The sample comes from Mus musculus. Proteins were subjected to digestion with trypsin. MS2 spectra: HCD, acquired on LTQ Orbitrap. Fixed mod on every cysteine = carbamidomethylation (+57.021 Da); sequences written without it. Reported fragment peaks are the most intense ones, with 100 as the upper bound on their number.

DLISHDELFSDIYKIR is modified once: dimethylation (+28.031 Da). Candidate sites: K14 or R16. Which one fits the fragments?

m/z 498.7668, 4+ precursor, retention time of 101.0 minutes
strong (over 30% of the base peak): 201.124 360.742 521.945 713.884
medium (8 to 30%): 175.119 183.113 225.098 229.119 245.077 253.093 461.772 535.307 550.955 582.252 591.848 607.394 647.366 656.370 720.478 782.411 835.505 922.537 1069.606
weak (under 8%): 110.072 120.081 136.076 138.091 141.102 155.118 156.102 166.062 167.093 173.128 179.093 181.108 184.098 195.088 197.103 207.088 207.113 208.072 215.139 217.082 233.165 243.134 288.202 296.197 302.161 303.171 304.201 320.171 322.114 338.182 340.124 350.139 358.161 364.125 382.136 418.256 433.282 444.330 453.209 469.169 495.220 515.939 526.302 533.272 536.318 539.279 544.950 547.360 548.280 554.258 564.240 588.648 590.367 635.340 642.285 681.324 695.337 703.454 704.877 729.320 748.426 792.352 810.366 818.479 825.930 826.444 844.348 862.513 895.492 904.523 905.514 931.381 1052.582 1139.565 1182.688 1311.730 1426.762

K14 is the site: DLISHDELFSDIYK[Dimethyl]IR. The observation of y1 at 175.119 and y2 at 288.202 is consistent with K14 and inconsistent with R16.

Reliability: fairly confident
Interpreted peaks: {"110.072": "imm. H", "120.081": "imm. F", "136.076": "imm. Y", "175.119": "y1", "197.103": "internal SH-CO", "201.124": "a2", "207.088": "internal SH-H2O", "215.139": "internal EL-CO", "217.082": "internal DE-CO", "225.098": "internal SH", "229.119": "b2", "243.134": "internal EL", "245.077": "internal DE", "253.093": "internal HD", "288.202": "y2", "304.201": "y4^2", "320.171": "internal ISH-H2O", "322.114": "internal SHD-H2O", "338.182": "internal ISH", "340.124": "internal SHD", "358.161": "internal DEL", "360.742": "y5^2", "364.125": "internal HDE-H2O", "382.136": "internal HDE", "418.256": "y6^2", "433.282": "internal IYK[Dimethyl]", "444.330": "y3", "453.209": "internal ISHD", "461.772": "y7^2", "469.169": "internal SHDE", "495.220": "internal HDEL", "521.945": "y12^3", "526.302": "y8-H2O^2", "535.307": "y8^2", "548.280": "b5-H2O", "550.955": "y13^3", "588.648": "y14^3", "590.367": "y4-NH3", "591.848": "y9^2", "607.394": "y4", "647.366": "y10-H2O^2", "656.370": "y10^2", "681.324": "b6", "703.454": "y5-NH3", "704.877": "y11-H2O^2", "713.884": "y11^2", "720.478": "y5", "782.411": "y12^2", "792.352": "b7-H2O", "810.366": "b7", "818.479": "y6-NH3", "825.930": "y13^2", "835.505": "y6", "904.523": "y7-H2O", "905.514": "y7-NH3", "922.537": "y7", "1052.582": "y8-NH3", "1069.606": "y8", "1182.688": "y9", "1311.730": "y10", "1426.762": "y11"}